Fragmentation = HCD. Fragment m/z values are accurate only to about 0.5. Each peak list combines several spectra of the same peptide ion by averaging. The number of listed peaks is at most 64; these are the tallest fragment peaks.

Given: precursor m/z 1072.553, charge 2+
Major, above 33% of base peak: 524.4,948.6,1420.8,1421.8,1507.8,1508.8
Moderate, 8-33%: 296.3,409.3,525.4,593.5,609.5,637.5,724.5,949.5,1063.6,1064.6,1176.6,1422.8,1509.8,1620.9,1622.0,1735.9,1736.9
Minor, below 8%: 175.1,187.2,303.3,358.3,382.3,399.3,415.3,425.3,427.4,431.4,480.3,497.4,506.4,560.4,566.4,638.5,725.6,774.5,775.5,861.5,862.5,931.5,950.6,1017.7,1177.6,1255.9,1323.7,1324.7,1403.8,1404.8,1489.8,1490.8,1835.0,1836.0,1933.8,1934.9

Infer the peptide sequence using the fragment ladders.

The 2+ precursor at m/z 1072.553 corresponds to a neutral mass of 2143.091 Da.

Take water plus a proton (19.018) as the start and read the y series from the C-terminus:
y1 175.1: +156.1 = R
y2 303.3: +128.2 = K/Q
y3 431.4: +128.1 = K/Q
y(n) 774.5: +343.1 = unidentified residues
y(n) 861.5: +87.0 = S
y(n) 948.6: +87.1 = S
y(n) 1063.6: +115.0 = D
y(n) 1176.6: +113.0 = L/I
y(n) 1323.7: +147.1 = F
y(n) 1420.8: +97.1 = P
y(n) 1507.8: +87.0 = S
y(n) 1620.9: +113.1 = L/I
y(n) 1735.9: +115.0 = D
y(n) 1835.0: +99.1 = V
Going from the last y ion to the whole peptide (MH+): 309.1 = unidentified residues

b series, reading in from the N-terminus, initial value a proton (1.007):
b(n) 409.3: +408.3 = unidentified residues
b(n) 524.4: +115.1 = D
b(n) 637.5: +113.1 = L/I
b(n) 724.5: +87.0 = S

Sequence with mass gaps: [gap 309.1]VDLSPFLDSS[gap 343.1](K/Q)(K/Q)R. Mass does not tell L from I, so L stands for either.

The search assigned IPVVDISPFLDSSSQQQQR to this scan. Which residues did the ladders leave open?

309.1: IPV, 309.205 by calculation
343.1: SQQ, 343.149 by calculation
Its calculated mass is 2143.091 Da, and the precursor gives 2143.091.

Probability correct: 0.99
Annotated peaks:
* 1420.8 = y12
* 1507.8 = y13
* 1421.8 = y12+i
* 524.4 = b5
* 1508.8 = y13+i
* 948.6 = y8
* 1063.6 = y9
* 1735.9 = y15
* 949.5 = y8+i
* 1620.9 = y14
* 1622.0 = y14+i
* 1736.9 = y15+i
* 609.5 = a6
* 1176.6 = y10
* 637.5 = b6
* 525.4 = b5+i
* 409.3 = b4
* 1064.6 = y9+i
* 724.5 = b7
* 774.5 = y6
* 1490.8 = y13-17
* 1835.0 = y16
* 1323.7 = y11
* 1177.6 = y10+i
* 861.5 = y7
* 1836.0 = y16+i
* 431.4 = y3
* 506.4 = b5-18
* 1403.8 = y12-17
* 175.1 = y1
* 1324.7 = y11+i
* 1489.8 = y13-18
* 303.3 = y2
* 1404.8 = y12-17+i
* 775.5 = y6+i
* 638.5 = b6+i
* 862.5 = y7+i
* 725.6 = b7+i
* 931.5 = y8-17